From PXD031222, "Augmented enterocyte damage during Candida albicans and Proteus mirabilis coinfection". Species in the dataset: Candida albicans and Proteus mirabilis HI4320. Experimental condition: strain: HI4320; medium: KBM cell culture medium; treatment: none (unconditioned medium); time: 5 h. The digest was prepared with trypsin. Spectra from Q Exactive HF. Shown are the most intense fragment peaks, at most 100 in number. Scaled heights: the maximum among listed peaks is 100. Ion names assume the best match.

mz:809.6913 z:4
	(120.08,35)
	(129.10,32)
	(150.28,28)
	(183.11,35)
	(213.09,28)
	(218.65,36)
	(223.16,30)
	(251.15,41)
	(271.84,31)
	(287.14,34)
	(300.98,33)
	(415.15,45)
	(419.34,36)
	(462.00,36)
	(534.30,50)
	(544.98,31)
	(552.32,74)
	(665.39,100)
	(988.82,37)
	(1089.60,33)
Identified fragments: 251.15: b2 +HI, 552.32: b5 +TSL, 665.39: b6 +L, 534.30: b5-H2O, 223.16: a2, 415.15: int. PDSD
Hits:
1) HITSLLVTEPDSDILLGVLHMHDLLQAGVV 60%
Neutral mass: 3234.736 Da